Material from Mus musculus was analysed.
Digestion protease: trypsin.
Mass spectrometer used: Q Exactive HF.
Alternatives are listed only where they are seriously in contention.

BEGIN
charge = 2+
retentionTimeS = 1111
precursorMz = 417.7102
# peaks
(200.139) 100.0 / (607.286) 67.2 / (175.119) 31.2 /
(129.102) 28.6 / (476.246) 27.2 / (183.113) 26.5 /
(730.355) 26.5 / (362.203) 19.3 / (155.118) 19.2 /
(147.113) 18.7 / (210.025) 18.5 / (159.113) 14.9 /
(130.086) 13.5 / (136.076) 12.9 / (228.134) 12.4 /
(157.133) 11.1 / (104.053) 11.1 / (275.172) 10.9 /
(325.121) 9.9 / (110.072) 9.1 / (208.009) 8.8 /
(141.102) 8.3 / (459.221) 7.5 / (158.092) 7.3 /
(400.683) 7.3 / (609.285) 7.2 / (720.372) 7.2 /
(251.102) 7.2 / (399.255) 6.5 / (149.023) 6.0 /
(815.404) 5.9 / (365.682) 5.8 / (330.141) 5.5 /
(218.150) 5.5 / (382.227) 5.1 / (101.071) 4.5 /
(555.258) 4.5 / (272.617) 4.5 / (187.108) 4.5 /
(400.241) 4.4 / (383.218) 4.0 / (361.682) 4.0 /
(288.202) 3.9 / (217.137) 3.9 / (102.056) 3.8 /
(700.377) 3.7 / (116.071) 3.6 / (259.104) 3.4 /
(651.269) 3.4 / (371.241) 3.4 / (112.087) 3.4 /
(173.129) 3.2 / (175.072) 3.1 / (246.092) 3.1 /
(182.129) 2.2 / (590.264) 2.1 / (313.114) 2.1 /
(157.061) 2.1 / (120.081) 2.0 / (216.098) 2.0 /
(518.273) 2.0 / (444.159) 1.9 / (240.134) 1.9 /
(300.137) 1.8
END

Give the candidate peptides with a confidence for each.
NLMNSGAK, probability 99%

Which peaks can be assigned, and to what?
y1 = 147.11; y2 = 218.15; y3 = 275.17; y4 = 362.20; y5 = 476.25; y6 = 607.29; y7 = 720.37; b2 = 228.13; y1-18 = 129.10; y1-17 = 130.09; y5-17 = 459.22; y6-17 = 590.26; a2 = 200.14; internal SGA = 216.10; internal MN = 246.09; internal NSG = 259.10; internal NSGA = 330.14; M immonium = 104.05

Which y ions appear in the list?
y1, y2, y3, y4, y5, y6 and y7.

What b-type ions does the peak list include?
b2.